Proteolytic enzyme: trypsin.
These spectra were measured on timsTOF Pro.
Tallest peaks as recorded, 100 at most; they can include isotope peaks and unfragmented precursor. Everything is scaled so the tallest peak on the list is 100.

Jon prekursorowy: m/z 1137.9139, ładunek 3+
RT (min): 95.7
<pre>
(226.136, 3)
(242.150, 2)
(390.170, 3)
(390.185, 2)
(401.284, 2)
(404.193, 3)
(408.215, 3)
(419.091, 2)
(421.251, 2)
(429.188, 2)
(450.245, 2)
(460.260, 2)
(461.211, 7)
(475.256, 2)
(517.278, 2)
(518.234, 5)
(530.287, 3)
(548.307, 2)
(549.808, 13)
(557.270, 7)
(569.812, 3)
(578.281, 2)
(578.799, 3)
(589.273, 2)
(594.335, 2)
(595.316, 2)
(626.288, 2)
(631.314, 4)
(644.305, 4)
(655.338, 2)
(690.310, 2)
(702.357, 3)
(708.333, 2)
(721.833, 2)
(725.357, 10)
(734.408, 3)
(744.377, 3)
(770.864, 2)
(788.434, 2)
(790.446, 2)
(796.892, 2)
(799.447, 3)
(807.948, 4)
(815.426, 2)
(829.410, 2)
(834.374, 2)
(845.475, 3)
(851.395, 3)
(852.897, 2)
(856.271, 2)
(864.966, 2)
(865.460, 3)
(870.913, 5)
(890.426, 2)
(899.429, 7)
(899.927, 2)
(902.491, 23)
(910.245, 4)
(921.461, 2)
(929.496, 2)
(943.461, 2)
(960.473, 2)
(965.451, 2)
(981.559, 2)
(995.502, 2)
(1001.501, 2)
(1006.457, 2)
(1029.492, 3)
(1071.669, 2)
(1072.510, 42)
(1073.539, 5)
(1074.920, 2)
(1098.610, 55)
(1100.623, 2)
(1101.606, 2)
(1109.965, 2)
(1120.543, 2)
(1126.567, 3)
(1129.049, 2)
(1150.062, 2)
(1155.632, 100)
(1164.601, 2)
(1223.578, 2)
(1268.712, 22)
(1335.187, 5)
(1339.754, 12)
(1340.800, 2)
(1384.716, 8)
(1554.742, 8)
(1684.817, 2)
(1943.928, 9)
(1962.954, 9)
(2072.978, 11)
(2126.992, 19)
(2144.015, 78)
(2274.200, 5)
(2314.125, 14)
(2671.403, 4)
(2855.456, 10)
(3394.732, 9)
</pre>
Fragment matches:
242.15,internal LQ
404.19,internal GFQA
549.81,y11++
557.27,b5
569.81,y12-NH3++
626.29,b6-H2O
644.31,b6
721.83,b13++
725.36,b7-H2O
734.41,y15++
807.95,y16++
845.48,y8
864.97,y18++
865.46,y18++ 13C
870.91,b16++
890.43,b17-H2O++
899.43,b17++
899.93,b17++ 13C
902.49,y9
1072.51,b20++
1098.61,y11
1120.54,b21-NH3++
1129.05,b21++
1155.63,y12
1268.71,y13
1335.19,y26++
1339.75,y14
1384.72,y27++
2072.98,b19
2126.99,b20-NH3
2144.02,b20
2314.13,b22
2855.46,y28
Peptide: [-17.0265]-QFLGQSVDNLHGYLQGGFQAIGPVGGQVLEATK
Assignment confidence: good, 90%
Mods: cyclisation to pyroglutamate on the N-terminus | Explained intensity: 72% | Cleavages seen: 14 of 32 | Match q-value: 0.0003 | Residues whose order the peaks leave open: Q1-Q5, D8-Y13, L14-Q15, P23-V24, G26-K33